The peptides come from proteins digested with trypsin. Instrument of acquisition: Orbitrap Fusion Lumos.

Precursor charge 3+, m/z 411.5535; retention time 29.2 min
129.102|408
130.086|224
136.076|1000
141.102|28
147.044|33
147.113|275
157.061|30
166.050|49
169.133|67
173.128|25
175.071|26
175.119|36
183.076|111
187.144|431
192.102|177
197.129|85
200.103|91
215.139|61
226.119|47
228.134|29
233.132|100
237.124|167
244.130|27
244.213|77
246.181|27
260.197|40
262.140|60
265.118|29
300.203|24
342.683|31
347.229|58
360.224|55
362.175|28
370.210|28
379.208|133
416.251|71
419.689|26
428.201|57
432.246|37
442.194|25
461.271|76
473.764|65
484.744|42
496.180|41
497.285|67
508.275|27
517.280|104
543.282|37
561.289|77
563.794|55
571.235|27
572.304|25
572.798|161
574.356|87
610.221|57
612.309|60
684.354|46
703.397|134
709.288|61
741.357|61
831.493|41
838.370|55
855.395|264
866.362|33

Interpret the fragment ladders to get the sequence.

The precursor at m/z 411.5535 with charge 3+ has a neutral mass of 1231.639 Da.

y ladder as read from the C-terminus, with water plus a proton (19.018) as the base:
y1 147.113: +128.095 = K
y2 260.197: +113.084 = L/I
y3 347.229: +87.032 = S
y4 461.271: +114.042 = N
y5 574.356: +113.085 = L/I
y6 703.397: +129.041 = E
y7 831.493: +128.096 = K
Last y ion to MH+: 401.15 = a gap that this step does not resolve

Partial sequence: <401.15>KELNSLK. L stands for leucine or isoleucine, which have the same mass.

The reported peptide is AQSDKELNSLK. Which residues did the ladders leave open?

The gap of 401.15 is AQSD, calculated 401.155.
The whole peptide comes to 1231.641 Da, against 1231.639 measured.

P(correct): 99%
Annotated peaks: {"129.102": "y1-H2O", "130.086": "y1-NH3", "147.113": "y1", "183.076": "b2-NH3", "200.103": "b2", "260.197": "y2", "347.229": "y3", "416.251": "y7²⁺", "461.271": "y4", "473.764": "y8²⁺", "508.275": "y9-H2O²⁺", "517.280": "y9²⁺", "572.304": "y10-H2O²⁺", "572.798": "y10-NH3²⁺", "574.356": "y5", "703.397": "y6", "831.493": "y7"}
Likely interfering peptide: YTINEDHNVK, charge 3, m/z 411.54; its peaks: y2 246.181, b2 265.118, y3 360.224, y4 497.285, y5 612.309, y6 741.357, y7 855.395